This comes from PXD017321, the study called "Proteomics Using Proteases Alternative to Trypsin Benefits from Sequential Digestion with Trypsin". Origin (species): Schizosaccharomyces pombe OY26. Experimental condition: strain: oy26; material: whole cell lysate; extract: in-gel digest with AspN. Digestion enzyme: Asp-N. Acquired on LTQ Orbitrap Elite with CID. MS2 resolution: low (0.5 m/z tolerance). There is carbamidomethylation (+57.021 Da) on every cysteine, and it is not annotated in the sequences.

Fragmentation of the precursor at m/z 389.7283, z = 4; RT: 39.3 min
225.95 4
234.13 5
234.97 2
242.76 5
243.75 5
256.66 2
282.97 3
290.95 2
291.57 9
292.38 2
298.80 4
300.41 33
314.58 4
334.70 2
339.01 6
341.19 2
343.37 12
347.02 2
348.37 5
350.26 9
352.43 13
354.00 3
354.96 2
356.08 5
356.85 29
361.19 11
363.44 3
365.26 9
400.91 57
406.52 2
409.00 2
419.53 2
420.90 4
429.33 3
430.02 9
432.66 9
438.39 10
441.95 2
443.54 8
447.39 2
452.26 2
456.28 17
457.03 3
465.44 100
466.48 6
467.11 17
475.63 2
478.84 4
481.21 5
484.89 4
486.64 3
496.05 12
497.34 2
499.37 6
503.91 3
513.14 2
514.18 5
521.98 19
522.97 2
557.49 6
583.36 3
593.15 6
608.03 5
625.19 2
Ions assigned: 343.37: y3 | 499.37: y4 | 350.26: y6^2 | 400.91: y7^2 | 465.44: y8^2 | 521.98: y9^2
Best candidate: DKKAAIETVTRPRA (99%)
Mods: none
Calculated monoisotopic mass: 1554.8842 Da
Precursor error: -0.1 ppm
Explained intensity: 38%
Bonds covered: 6 of 13
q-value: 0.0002
Measured neutral mass: 1554.884 Da